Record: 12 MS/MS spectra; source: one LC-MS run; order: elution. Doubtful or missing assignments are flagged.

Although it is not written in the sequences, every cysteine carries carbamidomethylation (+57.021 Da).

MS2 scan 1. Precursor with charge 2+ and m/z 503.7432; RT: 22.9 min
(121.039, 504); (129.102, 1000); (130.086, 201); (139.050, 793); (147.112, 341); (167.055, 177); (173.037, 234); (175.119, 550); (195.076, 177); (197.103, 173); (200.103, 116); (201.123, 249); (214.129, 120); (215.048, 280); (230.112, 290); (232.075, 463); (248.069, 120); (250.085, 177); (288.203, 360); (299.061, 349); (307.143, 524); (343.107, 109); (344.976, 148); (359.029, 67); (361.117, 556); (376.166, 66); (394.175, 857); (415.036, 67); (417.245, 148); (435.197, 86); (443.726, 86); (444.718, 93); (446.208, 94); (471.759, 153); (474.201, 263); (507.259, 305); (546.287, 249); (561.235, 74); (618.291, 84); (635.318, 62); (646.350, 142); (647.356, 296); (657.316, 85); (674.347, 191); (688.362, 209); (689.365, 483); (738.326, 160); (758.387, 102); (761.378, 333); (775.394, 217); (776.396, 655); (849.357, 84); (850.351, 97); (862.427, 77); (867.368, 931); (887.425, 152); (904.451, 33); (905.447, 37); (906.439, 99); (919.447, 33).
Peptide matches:
1) SGTSQEELR (fairly confident, 90%)
Modifications: none; Calculated mass: 1005.4727 Da
Peak annotations:
  175.119 y1
  288.203 y2
  761.378 y6
  546.287 y4
  674.347 y5
  417.245 y3
  657.316 y5-17
  862.427 y7
  919.447 y8

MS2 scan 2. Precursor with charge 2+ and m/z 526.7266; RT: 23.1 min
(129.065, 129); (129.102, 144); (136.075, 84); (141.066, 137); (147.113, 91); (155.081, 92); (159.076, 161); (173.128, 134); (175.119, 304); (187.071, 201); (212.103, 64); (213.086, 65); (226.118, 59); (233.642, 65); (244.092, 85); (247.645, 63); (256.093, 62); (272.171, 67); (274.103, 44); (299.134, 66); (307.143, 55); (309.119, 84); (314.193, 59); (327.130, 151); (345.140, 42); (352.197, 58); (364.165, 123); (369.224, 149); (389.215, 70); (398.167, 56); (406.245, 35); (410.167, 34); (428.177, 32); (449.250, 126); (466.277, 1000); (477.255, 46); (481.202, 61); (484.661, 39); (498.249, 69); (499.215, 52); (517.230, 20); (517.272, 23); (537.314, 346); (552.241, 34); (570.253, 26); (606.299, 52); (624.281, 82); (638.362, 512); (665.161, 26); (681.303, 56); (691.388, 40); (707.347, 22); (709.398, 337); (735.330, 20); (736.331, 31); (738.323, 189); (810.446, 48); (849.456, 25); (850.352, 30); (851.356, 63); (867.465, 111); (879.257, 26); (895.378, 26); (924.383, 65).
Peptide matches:
1) GAGEGGPYGCK (fairly confident, 90%)
Modifications: only the fixed ones; Calculated mass: 1051.4393 Da
Peak annotations:
  738.323 y7
  129.102 y1-18
  129.065 b2
  364.165 y3
  147.113 y1
  136.075 immonium Y
  624.281 y5
  924.383 y9
  681.303 y6
  307.143 y2
Probably mixed in: ADGTATAPPPR/2 at m/z 527.27, with y1 175.119, b2 187.071, b3 244.092, y2 272.171, b4 345.140, y3 369.224, y4 466.277, y5 537.314, y6 638.362, y7 709.398, y8 810.446, y9 867.465

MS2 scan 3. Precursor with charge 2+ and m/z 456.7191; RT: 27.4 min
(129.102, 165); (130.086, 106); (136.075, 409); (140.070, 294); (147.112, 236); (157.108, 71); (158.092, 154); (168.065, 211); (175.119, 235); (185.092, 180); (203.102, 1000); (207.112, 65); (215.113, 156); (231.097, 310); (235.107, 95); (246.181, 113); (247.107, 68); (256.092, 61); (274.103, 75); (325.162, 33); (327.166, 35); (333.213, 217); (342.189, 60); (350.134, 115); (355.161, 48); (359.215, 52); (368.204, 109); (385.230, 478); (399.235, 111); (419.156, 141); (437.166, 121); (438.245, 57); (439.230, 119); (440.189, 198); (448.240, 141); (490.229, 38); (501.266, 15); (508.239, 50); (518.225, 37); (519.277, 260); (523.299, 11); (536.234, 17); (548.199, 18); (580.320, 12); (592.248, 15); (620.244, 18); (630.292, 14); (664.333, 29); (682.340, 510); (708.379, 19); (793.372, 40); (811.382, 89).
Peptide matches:
1) TEAYSDVK (leaning, 75%)
2) TEYASDVK (doubtful, 20%)
The order of two neighbouring residues is in doubt.
Peak annotations (best match):
  203.102 a2
  682.340 y6
  136.075 immonium Y
  231.097 b2
  147.112 y1
  129.102 y1-18
  448.240 y4
  437.166 internal AYSD
  246.181 y2
  130.086 y1-17
  235.107 internal AY
  811.382 y7
  207.112 internal AY-28
  793.372 y7-18
  664.333 y6-18

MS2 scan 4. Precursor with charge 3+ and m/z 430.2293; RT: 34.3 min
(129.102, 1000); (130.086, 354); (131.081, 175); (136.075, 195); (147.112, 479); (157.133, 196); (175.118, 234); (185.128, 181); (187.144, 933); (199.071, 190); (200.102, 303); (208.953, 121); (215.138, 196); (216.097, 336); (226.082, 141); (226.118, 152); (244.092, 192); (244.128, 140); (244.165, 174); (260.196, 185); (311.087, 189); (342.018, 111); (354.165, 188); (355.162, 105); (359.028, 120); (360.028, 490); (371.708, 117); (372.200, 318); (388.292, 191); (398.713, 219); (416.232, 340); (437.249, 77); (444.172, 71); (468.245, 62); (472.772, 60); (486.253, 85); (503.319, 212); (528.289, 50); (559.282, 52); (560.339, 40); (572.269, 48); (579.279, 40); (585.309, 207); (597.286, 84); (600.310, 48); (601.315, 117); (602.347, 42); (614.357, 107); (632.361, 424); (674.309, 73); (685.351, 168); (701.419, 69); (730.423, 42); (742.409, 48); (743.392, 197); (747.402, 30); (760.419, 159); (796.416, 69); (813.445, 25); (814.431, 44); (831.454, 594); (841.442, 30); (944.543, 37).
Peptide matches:
1) NETIAQEDKIK (confident, 99%)
Modifications: none; Calculated mass: 1287.6670 Da
Peak annotations:
  129.102 y1-18
  831.454 y7
  147.112 y1
  632.361 y5
  130.086 y1-17
  416.232 y7^2
  216.097 a2
  372.200 y6-17^2
  503.319 y4
  743.392 y6-17
  244.092 b2
  388.292 y3
  260.196 y2
  760.419 y6
  226.082 b2-18
  371.708 y6-18^2
  486.253 internal EDKI
  444.172 internal AQED
  472.772 y8^2
  742.409 y6-18
  814.431 y7-17
  944.543 y8
  813.445 y7-18

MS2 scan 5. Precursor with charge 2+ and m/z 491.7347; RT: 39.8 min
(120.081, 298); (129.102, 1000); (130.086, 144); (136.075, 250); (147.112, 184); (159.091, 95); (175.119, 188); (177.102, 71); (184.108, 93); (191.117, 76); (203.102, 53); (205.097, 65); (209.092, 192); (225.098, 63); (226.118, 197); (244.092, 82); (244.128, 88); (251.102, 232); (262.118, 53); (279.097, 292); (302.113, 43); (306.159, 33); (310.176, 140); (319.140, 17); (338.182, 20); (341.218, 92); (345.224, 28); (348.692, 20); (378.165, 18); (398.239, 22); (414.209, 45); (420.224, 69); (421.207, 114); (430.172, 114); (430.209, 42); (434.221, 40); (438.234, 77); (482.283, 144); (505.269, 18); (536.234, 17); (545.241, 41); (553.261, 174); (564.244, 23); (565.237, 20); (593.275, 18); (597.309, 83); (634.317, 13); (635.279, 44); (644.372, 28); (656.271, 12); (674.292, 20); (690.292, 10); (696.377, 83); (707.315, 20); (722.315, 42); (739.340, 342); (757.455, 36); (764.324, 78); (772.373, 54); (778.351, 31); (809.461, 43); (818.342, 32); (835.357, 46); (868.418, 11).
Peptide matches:
1) DKWDQYK (confident, 99%)
Modifications: none; Calculated mass: 981.4556 Da
Peak annotations:
  129.102 y1-18
  739.340 y5
  136.075 immonium Y
  226.118 b2-18
  147.112 y1
  553.261 y4
  130.086 y1-17
  310.176 y2
  430.172 internal WDQ
  421.207 y3-17
  159.091 immonium W
  244.128 b2
  438.234 y3
  420.224 y3-18
  722.315 y5-17
  430.209 b3
  434.221 y6^2
  818.342 b6-18
  536.234 y4-17
  656.271 b5-17

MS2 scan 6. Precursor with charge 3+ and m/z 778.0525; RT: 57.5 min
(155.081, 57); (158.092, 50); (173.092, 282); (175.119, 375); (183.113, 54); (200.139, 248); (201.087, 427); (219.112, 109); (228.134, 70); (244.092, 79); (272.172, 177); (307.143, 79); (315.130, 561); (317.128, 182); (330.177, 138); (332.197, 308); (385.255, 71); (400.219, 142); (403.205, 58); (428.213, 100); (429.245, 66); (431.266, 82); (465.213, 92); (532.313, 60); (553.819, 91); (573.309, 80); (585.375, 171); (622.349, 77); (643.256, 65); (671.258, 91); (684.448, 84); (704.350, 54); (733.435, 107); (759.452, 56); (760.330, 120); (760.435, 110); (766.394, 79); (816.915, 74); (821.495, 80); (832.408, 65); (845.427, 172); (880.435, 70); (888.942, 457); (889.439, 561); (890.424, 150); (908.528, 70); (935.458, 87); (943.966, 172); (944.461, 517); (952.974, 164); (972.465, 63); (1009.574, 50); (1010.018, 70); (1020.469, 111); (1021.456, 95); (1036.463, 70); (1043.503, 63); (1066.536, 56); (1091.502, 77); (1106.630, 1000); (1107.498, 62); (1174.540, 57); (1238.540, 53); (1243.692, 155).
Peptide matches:
1) AENIQSGTCQHPTSHVSLLPR (confident, 99%)
Modifications: only the fixed ones; Calculated mass: 2331.1390 Da
Peak annotations:
  1106.630 y10
  315.130 b3
  889.439 y16^2 iso1
  944.461 y17-17^2
  888.942 y16^2
  201.087 b2
  175.119 y1
  173.092 a2
  200.139 internal NI-28
  272.172 y2
  943.966 y17-18^2
  845.427 y15^2
  585.375 y5
  952.974 y17^2
  1243.692 y11
  400.219 a4
  428.213 b4
  553.819 y10^2
  821.495 y7
  766.394 y13^2
  244.092 internal EN
  622.349 y11^2
  816.915 y14^2
  385.255 y3
  908.528 y8
  880.435 y16-17^2
  228.134 internal NI
  1066.536 y19^2
  1009.574 y9
  158.092 y1-17

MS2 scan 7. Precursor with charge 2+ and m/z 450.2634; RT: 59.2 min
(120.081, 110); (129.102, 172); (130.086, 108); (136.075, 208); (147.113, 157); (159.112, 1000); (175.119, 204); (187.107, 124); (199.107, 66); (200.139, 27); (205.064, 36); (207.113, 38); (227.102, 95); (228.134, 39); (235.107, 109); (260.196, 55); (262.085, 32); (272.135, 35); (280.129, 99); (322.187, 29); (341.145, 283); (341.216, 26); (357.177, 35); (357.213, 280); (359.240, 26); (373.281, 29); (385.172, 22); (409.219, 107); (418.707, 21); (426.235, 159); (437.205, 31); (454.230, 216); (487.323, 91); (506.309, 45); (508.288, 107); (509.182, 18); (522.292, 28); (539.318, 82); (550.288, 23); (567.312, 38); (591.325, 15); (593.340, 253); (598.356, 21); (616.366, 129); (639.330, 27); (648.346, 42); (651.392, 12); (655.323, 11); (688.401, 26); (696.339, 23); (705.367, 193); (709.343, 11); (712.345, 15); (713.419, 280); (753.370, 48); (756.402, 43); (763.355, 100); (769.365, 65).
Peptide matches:
1) SVPENLLK (confident, 99%)
Modifications: none; Calculated mass: 898.5124 Da
Peak annotations:
  159.112 a2
  341.145 internal PEN
  357.213 y6^2
  713.419 y6
  454.230 internal PENL
  129.102 y1-18
  147.113 y1
  616.366 y5
  187.107 b2
  130.086 y1-17
  487.323 y4
  260.196 y2
  567.312 internal PENLL
  357.177 internal ENL
  373.281 y3
  341.216 internal NLL
  598.356 y5-18
Probably mixed in: M(+15.99)GGMVSFR/2 at m/z 450.71, with y1 175.119, b2 205.064, b3 262.085, y2 322.187, y3 409.219, y4 508.288, y5 639.330, y7 753.370

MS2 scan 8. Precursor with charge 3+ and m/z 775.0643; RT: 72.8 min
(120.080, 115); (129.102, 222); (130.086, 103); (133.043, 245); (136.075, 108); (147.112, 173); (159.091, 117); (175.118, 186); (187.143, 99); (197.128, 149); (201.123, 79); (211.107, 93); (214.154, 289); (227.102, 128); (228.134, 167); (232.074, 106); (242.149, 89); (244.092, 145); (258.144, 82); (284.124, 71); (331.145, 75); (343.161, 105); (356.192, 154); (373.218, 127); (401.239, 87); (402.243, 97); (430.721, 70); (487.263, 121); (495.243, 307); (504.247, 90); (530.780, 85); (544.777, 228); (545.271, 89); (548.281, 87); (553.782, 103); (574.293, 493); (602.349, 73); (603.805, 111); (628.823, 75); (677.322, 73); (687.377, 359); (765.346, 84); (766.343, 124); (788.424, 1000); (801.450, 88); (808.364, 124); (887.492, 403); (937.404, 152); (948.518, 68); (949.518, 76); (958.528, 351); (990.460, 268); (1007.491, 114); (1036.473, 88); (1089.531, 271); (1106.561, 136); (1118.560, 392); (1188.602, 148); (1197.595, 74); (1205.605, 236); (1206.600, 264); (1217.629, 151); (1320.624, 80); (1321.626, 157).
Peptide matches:
1) QINTLNHGEVVCAVTISNPTR (confident, 99%)
Modifications: only the fixed ones; Calculated mass: 2322.1750 Da
Peak annotations:
  788.424 y7
  574.293 y5
  887.492 y8
  1118.560 y10
  687.377 y6
  958.528 y9
  495.243 b9-18^2
  214.154 a2
  1089.531 b10-17
  990.460 b9-17
  133.043 immonium C(cam)
  544.777 b10-18^2
  175.118 y1
  228.134 internal IN
  356.192 b3
  1217.629 y11
  1188.602 b11-17
  1106.561 b10
  373.218 y3
  487.263 y4
  1007.491 b9
  232.074 internal CA
  553.782 b10^2
  504.247 b9^2
  545.271 b10-17^2
  242.149 b2
  401.239 internal VTIS
  201.123 internal VT
  331.145 internal VCA
  430.721 b8-18^2

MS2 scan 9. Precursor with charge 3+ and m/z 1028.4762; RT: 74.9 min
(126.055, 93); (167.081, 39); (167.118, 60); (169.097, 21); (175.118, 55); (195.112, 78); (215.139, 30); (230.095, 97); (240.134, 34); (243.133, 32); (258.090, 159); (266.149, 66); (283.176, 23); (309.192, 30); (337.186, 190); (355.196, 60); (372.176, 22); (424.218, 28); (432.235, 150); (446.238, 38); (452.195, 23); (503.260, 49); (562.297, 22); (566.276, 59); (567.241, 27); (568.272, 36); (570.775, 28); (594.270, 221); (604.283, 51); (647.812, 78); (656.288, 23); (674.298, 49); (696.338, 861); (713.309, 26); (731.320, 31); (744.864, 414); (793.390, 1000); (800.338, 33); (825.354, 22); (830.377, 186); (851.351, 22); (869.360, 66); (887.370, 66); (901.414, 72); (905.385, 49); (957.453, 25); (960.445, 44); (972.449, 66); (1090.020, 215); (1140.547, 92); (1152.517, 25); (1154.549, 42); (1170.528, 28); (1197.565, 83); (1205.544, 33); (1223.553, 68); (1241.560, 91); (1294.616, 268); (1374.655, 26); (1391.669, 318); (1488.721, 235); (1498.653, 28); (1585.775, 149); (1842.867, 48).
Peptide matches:
1) ELESSGAGSSPPAAPCPPPPGPAAAPEGDWAR (confident, 99%)
Modifications: only the fixed ones; Calculated mass: 3082.4091 Da
Peak annotations:
  793.390 y16^2
  696.338 y14^2
  744.864 y15^2
  1391.669 y14
  1294.616 y13
  1488.721 y15
  594.270 internal PPAAPC
  1090.020 y22^2
  337.186 internal PPAA
  830.377 y7
  258.090 internal PC
  432.235 y3
  1585.775 y16
  230.095 internal PC-28
  1140.547 y11
  1241.560 b14
  1197.565 y12
  647.812 y13^2
  195.112 internal PP
  901.414 y8
  1223.553 b14-18
  887.370 b10-18
  972.449 y9
  266.149 internal PPA
  167.118 internal PP-28
  175.118 y1
  604.283 y5
  674.298 b7
  905.385 b10
  1842.867 y18
  446.238 internal PPPPG
  240.134 internal PAA
  800.338 b9-18
  243.133 b2
  731.320 b8
  215.139 a2
  1170.528 b13
  1498.653 b16
  570.775 y11^2
  713.309 b8-18
  1152.517 b13-18
  957.453 y19^2
  452.195 internal PCPP
  656.288 b7-18
  372.176 b3
  169.097 internal PA

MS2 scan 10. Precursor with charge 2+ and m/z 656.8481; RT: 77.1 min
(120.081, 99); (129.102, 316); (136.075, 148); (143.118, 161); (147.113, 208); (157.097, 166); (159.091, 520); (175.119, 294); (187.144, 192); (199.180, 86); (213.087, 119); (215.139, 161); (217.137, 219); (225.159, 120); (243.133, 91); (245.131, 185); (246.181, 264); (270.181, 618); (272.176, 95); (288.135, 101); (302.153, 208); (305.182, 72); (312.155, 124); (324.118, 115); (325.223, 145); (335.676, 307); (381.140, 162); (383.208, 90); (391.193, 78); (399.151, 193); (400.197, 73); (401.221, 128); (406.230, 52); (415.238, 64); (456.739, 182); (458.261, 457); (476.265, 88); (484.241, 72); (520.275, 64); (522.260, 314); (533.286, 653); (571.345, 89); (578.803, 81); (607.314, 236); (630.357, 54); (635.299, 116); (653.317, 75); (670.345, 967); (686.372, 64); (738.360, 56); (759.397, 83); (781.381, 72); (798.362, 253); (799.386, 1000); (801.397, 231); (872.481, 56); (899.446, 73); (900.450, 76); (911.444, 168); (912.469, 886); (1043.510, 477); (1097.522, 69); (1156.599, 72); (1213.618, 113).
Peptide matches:
1) VGLMLEHGGLMR (confident, 99%)
Modifications: none; Calculated mass: 1311.6791 Da
Peak annotations:
  799.386 y7
  670.345 y6
  912.469 y8
  533.286 y5
  270.181 b3
  1043.510 y9
  129.102 a2
  522.260 y9^2
  335.676 y6^2
  175.119 y1
  607.314 y11^2
  217.137 internal LM-28
  302.153 internal GLM
  245.131 internal LM
  456.739 y8^2
  157.097 b2
  215.139 internal LE-28
  401.221 b4
  1213.618 y11
  243.133 internal LE
  383.208 b4-18
  476.265 y4
  578.803 y10^2
  391.193 y7-18^2
  653.317 y6-17
  400.197 y7^2
  1156.599 y10
  781.381 y7-18
  415.238 internal GLML

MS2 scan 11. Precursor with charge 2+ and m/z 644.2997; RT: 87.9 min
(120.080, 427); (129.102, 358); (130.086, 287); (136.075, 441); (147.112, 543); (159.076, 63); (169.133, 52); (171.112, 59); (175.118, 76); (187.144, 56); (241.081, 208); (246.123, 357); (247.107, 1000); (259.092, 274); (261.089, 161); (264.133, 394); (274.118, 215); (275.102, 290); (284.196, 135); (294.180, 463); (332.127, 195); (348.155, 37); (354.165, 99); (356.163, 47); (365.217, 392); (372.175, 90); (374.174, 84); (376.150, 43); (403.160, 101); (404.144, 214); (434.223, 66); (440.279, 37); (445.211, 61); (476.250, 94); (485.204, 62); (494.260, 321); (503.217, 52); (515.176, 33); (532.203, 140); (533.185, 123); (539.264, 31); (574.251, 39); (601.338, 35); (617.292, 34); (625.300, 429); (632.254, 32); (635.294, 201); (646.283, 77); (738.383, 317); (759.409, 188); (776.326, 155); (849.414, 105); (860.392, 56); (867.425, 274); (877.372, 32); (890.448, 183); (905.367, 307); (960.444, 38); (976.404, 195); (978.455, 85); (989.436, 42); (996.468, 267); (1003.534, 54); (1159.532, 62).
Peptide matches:
1) QYEELMEAFK (confident, 99%)
Modifications: none; Calculated mass: 1286.5853 Da
Peak annotations:
  147.112 y1
  294.180 y2
  136.075 immonium Y
  625.300 y5
  120.080 immonium F
  264.133 a2
  365.217 y3
  129.102 y1-18
  494.260 y4
  738.383 y6
  905.367 b7-18
  275.102 b2-17
  130.086 y1-17
  259.092 internal EE
  867.425 y7
  996.468 y8
  274.118 b2-18
  404.144 b3-17
  241.081 internal EE-18
  635.294 precursor-18^2
  332.127 internal MEA
  976.404 b8-18
  261.089 internal ME
  776.326 b6-18
  532.203 b4-18
  533.185 b4-17
  849.414 y7-18
  403.160 b3-18
  354.165 internal EEL-18
  476.250 y4-18
  372.175 internal EEL
  978.455 y8-18
  374.174 internal ELM
  1159.532 y9
  445.211 internal LMEA
  503.217 internal EELM
  356.163 internal ELM-18
  348.155 internal EAF

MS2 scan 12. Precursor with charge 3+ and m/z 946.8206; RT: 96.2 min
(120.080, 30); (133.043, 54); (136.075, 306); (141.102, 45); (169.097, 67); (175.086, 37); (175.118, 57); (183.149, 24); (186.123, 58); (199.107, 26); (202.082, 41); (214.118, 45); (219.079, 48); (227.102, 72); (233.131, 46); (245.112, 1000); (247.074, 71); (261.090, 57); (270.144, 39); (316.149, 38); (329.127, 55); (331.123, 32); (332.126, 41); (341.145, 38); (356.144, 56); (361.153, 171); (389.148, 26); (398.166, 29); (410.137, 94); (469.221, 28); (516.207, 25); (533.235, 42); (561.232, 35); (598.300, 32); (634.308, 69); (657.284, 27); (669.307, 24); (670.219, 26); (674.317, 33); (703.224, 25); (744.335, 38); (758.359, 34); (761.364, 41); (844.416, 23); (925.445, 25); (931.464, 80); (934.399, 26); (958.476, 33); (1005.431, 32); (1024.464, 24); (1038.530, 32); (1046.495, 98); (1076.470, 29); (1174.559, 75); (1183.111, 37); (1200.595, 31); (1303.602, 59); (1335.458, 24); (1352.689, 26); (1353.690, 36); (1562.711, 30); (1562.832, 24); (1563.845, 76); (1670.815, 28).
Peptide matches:
1) NVM(+15.99)IPATIAQLDNLQELSLHQCSVK (fairly confident, 90%)
Modifications: oxidation on M3; Calculated mass: 2837.4416 Da
Peak annotations:
  361.153 b3
  186.123 a2
  133.043 immonium C(cam)
  214.118 b2
  1183.111 y21^2
  1353.690 y24-18^2
  758.359 y6
  958.476 y8
  1038.530 b10-17
  1200.595 y10
  1670.815 y14

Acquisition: Species in the dataset: Homo sapiens and Mus musculus. The digestion used trypsin. Data were collected on Orbitrap Exploris 480.